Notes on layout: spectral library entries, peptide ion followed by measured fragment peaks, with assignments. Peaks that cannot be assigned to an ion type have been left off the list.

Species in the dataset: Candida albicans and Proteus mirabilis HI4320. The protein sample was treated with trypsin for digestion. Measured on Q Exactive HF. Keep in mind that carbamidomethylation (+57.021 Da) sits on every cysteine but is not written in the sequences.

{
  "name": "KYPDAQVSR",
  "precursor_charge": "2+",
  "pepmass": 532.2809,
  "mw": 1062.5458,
  "peakList": [[136.076, 30.87, "immonium Y"], [175.118, 18.80, "y_1"], [274.154, 11.03, "b_2-H2O"], [284.123, 9.65, "int(PDA)"], [412.183, 16.37, "int(PDAQ)"], [560.315, 74.04, "y_5"], [675.339, 19.24, "y_6"], [772.391, 100.00, "y_7"], [935.443, 13.79, "y_8"]]
}
Confidence: confident

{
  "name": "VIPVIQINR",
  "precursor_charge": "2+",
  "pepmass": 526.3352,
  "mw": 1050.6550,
  "peakList": [[158.093, 12.18, "y_1-NH3"], [175.119, 74.66, "y_1"], [185.165, 45.99, "a_2"], [213.160, 7.40, "b_2"], [272.136, 10.96, "y_2-NH3"], [289.162, 7.12, "y_2"], [310.212, 9.50, "b_3"], [385.221, 4.37, "y_3-NH3"], [402.247, 17.16, "y_3"], [420.264, 3.54, "y_7++"], [438.273, 9.13, "int(PVIQ)"], [513.279, 4.31, "y_4-NH3"], [530.306, 33.50, "y_4"], [551.359, 5.16, "int(PVIQI)"], [643.388, 100.00, "y_5"], [742.459, 35.06, "y_6"], [822.482, 3.48, "y_7-NH3"], [839.509, 61.35, "y_7"]]
}
Confidence: confident

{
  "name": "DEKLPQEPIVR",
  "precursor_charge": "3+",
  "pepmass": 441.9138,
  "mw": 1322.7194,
  "peakList": [[158.092, 12.65, "y_1-NH3"], [175.118, 61.77, "y_1"], [183.149, 33.57, "int(LP-CO)"], [211.144, 26.95, "int(LP)"], [217.082, 23.71, "a_2"], [226.118, 18.04, "int(PQ)"], [240.133, 39.11, "int(EK-H2O)"], [257.159, 28.83, "y_2-NH3"], [258.143, 17.75, "int(EK)"], [274.187, 21.01, "y_2"], [355.161, 17.54, "b_3-H2O"], [387.270, 28.34, "y_3"], [468.243, 19.95, "b_4-H2O"], [484.324, 100.00, "y_4"], [486.255, 38.48, "b_4"], [613.366, 12.83, "y_5"]]
}
Confidence: confident